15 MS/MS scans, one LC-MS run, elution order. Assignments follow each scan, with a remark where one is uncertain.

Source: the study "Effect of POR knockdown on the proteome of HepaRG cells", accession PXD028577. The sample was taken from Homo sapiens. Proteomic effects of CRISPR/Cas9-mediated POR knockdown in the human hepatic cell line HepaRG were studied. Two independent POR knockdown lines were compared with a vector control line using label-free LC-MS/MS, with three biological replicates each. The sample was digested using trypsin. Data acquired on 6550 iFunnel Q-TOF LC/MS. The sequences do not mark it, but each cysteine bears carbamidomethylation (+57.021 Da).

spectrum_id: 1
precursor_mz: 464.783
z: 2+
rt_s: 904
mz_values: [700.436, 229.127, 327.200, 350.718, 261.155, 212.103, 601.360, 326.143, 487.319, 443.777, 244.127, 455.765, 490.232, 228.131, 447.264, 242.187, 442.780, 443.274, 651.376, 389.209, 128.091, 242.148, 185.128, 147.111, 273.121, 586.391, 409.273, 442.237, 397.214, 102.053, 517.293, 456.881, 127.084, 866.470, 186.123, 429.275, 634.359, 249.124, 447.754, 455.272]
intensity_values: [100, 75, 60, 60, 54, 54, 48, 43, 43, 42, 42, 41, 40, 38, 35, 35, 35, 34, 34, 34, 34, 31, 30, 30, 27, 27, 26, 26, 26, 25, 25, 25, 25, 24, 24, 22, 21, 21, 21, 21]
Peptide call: GK[Carbamyl]NVLINK
Probability correct: 0.70
Not ruled out: [Carbamyl]-GKNVLINK (prob. 0.20)
The doubt is over which residue is modified.
Source protein: Calreticulin (CALR, P27797); Species: Homo sapiens
Marked peaks (best match): y1 at 147.11 | b2-NH3 at 212.10 | int. IN at 228.13 | b2 at 229.13 | y2-NH3 at 244.13 | y2 at 261.16 | b3-NH3 at 326.14 | int. NVL at 327.20 | y6++ at 350.72 | b4 at 442.24 | y4 at 487.32 | y5 at 586.39 | b6-NH3 at 651.38 | y6 at 700.44

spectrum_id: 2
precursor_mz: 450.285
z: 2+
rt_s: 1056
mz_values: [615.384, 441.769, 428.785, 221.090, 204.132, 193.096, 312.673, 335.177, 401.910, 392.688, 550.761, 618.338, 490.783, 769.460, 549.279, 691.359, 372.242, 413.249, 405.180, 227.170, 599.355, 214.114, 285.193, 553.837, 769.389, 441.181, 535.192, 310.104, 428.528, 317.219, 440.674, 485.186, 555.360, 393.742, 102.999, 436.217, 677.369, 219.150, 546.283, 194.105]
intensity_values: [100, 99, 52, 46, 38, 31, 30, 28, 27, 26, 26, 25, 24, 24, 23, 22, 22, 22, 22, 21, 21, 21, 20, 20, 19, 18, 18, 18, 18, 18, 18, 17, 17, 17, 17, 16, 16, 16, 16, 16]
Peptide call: IK[Carbamyl]QGLGLK
Probability correct: 0.45
Not ruled out: [Carbamyl]-IKQGLGLK (prob. 0.40)
The doubt is over which residue is modified.
Source protein: Argininosuccinate synthase (ASS1, P00966); Species: Homo sapiens
Marked peaks (best match): b2 at 285.19 | y3 at 317.22 | y7++ at 393.74 | b3 at 413.25 | prec-NH3++ at 441.77 | y6 at 615.38 | y7-NH3 at 769.46

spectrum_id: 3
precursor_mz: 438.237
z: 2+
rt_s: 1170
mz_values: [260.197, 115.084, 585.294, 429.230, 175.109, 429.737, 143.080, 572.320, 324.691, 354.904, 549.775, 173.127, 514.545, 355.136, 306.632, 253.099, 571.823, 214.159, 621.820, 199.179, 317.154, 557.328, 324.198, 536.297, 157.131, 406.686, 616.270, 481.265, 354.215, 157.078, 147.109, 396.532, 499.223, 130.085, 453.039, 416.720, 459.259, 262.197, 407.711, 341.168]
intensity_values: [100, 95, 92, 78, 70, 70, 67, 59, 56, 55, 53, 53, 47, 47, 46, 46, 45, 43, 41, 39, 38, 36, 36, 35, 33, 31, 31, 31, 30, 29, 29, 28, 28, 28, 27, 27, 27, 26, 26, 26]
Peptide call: none found

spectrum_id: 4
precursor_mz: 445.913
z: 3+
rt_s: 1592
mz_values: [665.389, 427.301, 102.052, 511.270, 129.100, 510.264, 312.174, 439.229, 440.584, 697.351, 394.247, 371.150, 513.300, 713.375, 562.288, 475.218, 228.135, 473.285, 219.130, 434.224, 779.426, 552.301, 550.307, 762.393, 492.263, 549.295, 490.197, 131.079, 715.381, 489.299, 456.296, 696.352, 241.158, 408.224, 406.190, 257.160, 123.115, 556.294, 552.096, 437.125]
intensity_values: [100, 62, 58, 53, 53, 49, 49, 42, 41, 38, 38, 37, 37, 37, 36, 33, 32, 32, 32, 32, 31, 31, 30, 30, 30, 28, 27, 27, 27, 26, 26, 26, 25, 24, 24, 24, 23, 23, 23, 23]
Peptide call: [Carbamyl]-VKLEAEIATYR
Probability correct: 0.30
Not ruled out: none
Marked peaks: b4++ at 257.16 | y5++ at 312.17 | y3 at 439.23 | y4-H2O at 492.26 | y4 at 510.26 | b4 at 513.30 | b6-NH3 at 696.35 | b6 at 713.38

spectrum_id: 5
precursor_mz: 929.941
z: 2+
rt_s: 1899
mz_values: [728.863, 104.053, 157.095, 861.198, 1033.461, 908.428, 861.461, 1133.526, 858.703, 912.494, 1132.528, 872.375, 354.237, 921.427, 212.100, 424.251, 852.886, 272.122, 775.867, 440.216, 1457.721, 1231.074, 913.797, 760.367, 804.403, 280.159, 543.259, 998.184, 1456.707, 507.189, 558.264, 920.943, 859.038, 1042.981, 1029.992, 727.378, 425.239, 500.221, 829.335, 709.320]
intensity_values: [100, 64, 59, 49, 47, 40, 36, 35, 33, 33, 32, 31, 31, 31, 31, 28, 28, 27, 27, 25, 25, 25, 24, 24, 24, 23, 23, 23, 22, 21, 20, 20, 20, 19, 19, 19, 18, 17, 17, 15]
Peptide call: [Carbamyl]-IMDPNIVGSEHYDVAR
Probability correct: 0.35
Not ruled out: none
Marked peaks: imm(M) at 104.05 | b1 at 157.10 | int. PNIV at 424.25 | y13++ at 728.86 | y6 at 760.37 | y7-NH3 at 872.38 | prec-NH3++ at 921.43 | y9 at 1033.46 | y10 at 1132.53 | y10 iso1 at 1133.53 | y13 at 1456.71 | y13 iso1 at 1457.72

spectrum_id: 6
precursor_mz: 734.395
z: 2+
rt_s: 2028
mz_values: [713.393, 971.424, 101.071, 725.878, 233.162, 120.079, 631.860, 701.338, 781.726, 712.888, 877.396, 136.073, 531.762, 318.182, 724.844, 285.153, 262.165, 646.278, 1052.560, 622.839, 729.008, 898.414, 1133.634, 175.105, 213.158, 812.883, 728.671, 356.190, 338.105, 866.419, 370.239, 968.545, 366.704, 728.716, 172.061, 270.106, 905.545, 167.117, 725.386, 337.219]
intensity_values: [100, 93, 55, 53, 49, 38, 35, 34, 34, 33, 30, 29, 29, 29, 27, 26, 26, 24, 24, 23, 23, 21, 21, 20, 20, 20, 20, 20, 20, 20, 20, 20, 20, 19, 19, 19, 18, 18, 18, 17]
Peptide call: [Carbamyl]-YQLDKDGVVLFK
Probability correct: 0.30
Not ruled out: none
Marked peaks: imm(Q) at 101.07 | imm(F) at 120.08 | imm(Y) at 136.07 | y11-NH3++ at 622.84 | prec-H2O++ at 725.39 | prec-NH3++ at 725.88 | y8 at 905.55

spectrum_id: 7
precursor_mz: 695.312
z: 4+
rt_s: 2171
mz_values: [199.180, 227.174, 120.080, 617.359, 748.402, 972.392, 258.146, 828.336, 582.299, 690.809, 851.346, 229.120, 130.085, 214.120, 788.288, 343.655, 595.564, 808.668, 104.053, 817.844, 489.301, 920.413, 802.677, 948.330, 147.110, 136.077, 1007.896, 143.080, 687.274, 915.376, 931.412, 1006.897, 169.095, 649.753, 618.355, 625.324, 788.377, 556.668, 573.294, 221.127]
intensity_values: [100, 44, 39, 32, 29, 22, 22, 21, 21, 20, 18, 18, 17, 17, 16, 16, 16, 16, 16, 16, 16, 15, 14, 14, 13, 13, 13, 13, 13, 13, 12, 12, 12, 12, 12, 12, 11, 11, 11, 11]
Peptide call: LLEDGEDFNLGDALDSSNSMQTIQK with a potassium ion in place of a proton (+37.956 Da); the site is not settled
Probability correct: 0.40
Not ruled out: none
Marked peaks: imm(M) at 104.05 | imm(F) at 120.08 | y1-NH3 at 130.09 | y1 at 147.11 | a2 at 199.18 | b2 at 227.17 | y2-NH3 at 258.15 | y4 at 489.30 | y5 at 617.36 | prec-H2O++++ at 690.81 | y6 at 748.40

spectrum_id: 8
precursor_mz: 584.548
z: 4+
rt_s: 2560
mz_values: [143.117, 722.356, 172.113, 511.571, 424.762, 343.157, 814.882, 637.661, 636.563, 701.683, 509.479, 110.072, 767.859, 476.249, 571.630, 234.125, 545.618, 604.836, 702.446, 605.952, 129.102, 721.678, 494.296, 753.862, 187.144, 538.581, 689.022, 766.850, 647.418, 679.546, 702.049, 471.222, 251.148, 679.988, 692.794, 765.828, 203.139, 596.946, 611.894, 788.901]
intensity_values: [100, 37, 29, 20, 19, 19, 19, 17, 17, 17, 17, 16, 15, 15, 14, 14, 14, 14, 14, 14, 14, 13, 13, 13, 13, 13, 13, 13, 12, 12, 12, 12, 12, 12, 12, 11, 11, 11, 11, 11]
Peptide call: no peptide assigned

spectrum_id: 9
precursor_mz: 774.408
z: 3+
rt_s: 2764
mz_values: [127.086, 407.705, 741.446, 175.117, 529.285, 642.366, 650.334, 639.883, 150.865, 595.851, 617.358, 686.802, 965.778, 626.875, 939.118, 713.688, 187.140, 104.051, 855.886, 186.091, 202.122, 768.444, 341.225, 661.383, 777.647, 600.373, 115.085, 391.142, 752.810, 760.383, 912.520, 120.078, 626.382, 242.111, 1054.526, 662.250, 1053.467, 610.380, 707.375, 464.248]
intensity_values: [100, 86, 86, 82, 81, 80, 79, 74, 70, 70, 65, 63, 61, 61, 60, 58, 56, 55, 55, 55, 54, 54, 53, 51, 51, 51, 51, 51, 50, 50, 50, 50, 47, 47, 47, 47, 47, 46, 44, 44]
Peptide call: FELSCYSLAPQIK[Carbamyl]VIAPWR
Probability correct: 0.35
Not ruled out: [Carbamyl]-FELSCYSLAPQIKVIAPWR (prob. 0.05)
The doubt is over which residue is modified.
Marked peaks (best match): imm(F) at 120.08 | y1 at 175.12 | y4 at 529.29 | y10-NH3++ at 617.36 | y5 at 642.37 | y11++ at 661.38 | y6 at 741.45 | y7 at 912.52 | b9-H2O at 1053.47

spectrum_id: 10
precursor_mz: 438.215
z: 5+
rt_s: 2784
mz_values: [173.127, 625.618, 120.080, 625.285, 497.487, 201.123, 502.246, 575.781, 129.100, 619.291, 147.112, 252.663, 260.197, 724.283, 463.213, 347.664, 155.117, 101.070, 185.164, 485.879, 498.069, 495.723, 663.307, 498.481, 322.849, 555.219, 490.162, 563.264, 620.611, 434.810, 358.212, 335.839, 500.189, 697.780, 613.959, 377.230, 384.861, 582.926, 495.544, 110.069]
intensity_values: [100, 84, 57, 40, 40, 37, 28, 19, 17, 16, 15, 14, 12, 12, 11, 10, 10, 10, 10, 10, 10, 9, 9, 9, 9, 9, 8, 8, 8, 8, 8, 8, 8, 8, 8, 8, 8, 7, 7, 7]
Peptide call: none found

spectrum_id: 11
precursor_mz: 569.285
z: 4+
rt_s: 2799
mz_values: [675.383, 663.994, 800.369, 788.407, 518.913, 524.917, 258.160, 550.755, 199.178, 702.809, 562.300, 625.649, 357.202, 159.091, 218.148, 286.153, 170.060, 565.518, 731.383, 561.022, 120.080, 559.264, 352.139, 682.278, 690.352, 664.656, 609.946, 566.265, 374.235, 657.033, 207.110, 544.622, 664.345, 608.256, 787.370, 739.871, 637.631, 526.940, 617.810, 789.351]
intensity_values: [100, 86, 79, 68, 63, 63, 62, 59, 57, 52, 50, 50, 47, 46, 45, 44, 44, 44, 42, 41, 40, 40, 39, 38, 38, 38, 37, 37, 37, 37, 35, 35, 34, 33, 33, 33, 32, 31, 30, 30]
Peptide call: WVDPNSPVLLEDPVLCALAK and a calcium ion in place of two protons (+37.947 Da), position not fixed by the fragments
Probability correct: 0.40
Not ruled out: none
Marked peaks: imm(W) at 159.09 | y2 at 218.15 | a2 at 258.16 | b2 at 286.15 | y5 at 562.30 | y6 at 675.38 | b6-NH3 at 682.28 | y12++ at 690.35 | y14++ at 788.41

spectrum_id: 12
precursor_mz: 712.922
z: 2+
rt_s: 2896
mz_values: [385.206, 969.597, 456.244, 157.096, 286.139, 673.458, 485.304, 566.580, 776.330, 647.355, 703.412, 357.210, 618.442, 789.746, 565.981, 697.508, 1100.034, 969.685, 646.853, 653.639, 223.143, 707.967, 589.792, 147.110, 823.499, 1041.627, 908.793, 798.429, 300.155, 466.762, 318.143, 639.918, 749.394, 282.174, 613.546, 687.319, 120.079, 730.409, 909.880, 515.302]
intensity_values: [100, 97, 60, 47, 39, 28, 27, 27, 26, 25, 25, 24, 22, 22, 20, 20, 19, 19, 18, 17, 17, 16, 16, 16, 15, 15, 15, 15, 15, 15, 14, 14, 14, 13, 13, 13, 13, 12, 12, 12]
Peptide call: [Carbamyl]-LEVAPISDIIAIK
Probability correct: 0.40
Not ruled out: none
Marked peaks: y1 at 147.11 | b1 at 157.10 | b2 at 286.14 | int. EVA at 300.16 | a3 at 357.21 | b3 at 385.21 | b4 at 456.24 | y9++ at 485.30 | y9 at 969.60

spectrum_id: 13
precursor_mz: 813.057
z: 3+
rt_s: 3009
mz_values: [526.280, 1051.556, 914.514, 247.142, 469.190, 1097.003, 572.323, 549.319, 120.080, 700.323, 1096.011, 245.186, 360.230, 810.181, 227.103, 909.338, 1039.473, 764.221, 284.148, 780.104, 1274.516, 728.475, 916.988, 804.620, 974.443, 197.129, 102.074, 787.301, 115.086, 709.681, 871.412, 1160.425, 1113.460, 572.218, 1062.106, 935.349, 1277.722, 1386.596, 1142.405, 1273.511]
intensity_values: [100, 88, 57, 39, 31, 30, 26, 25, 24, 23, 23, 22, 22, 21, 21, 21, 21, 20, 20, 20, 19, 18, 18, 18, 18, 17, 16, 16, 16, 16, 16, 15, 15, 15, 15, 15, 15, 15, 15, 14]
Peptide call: VFIMDNCEELIPEYLNFIR, carrying a sodium ion in place of a proton (+21.982 Da) at an undetermined site
Probability correct: 0.40
Not ruled out: none
Marked peaks: imm(F) at 120.08 | int. PE at 227.10 | b2 at 247.14 | b3 at 360.23 | y8++ at 526.28 | y4 at 549.32 | y16++ at 1039.47 | y8 at 1051.56 | y17++ at 1096.01 | b9-H2O at 1142.41 | b9 at 1160.43 | b10 at 1273.51 | b10 iso1 at 1274.52 | y10 at 1277.72 | b11 at 1386.60

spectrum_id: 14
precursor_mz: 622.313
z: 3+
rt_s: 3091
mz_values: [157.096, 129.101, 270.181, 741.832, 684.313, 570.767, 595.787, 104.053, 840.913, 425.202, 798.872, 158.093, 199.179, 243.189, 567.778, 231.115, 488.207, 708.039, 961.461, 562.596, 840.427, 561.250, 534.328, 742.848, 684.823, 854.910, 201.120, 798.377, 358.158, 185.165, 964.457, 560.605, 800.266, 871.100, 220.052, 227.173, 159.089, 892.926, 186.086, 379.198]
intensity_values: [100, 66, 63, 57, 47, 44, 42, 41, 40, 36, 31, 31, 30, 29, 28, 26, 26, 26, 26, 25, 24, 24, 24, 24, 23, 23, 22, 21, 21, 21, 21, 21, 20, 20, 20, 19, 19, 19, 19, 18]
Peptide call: [Carbamyl]-LILDVFCGSQMHFVR
Probability correct: 0.40
Not ruled out: none
Marked peaks: imm(M) at 104.05 | a1 at 129.10 | b1 at 157.10 | y1-NH3 at 158.09 | int. IL-CO at 199.18 | int. IL at 227.17 | b2 at 270.18 | y9++ at 561.25 | y11++ at 684.31 | y12++ at 741.83 | y13++ at 798.38 | y13++ iso1 at 798.87 | y14++ at 854.91 | y8 at 961.46

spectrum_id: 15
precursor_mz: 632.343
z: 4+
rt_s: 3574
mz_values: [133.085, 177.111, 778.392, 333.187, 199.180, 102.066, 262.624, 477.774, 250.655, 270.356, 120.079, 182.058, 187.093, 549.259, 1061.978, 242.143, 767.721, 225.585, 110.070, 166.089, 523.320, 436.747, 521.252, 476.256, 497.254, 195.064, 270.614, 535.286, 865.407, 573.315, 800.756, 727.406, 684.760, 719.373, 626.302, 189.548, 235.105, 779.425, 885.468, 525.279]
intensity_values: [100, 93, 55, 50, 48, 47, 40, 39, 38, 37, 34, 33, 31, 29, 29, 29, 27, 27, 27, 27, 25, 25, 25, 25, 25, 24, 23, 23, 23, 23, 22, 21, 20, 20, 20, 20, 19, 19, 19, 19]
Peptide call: no peptide assigned